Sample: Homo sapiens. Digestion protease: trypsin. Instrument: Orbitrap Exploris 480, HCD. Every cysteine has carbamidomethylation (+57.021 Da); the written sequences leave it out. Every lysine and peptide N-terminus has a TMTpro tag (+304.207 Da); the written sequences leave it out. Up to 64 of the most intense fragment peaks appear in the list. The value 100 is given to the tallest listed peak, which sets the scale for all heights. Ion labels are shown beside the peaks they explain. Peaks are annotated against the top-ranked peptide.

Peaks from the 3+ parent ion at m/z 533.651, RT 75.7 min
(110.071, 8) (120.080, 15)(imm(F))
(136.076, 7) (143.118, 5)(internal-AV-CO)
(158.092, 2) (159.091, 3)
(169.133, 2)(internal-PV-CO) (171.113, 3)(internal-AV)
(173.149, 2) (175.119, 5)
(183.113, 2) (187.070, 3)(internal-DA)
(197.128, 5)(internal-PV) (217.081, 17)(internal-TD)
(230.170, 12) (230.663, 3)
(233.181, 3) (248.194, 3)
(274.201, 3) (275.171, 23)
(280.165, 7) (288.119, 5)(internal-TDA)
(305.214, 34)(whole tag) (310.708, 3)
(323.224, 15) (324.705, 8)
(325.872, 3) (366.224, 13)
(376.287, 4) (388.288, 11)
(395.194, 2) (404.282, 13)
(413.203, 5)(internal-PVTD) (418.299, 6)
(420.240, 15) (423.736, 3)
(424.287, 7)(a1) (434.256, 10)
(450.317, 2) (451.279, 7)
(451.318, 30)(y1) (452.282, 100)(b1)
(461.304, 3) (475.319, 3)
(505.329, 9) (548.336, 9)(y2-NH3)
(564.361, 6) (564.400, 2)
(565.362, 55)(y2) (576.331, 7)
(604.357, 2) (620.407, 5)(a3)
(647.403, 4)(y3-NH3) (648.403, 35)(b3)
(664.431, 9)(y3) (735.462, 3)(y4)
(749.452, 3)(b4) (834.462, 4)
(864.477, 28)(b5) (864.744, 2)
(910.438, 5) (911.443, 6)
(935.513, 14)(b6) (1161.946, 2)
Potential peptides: {"FPVTDAVNK": 0.99}
PTMs: only the fixed ones
Molecular formula: C61[13C]14H121N13[15N]4O20
Calculated monoisotopic mass: 1597.9325 Da
Matched intensity: 61%
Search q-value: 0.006
Protein match: Plectin (PLEC, Q15149)
Location: 4467-4475
Protein's organism: Homo sapiens
Measured neutral mass: 1597.931 Da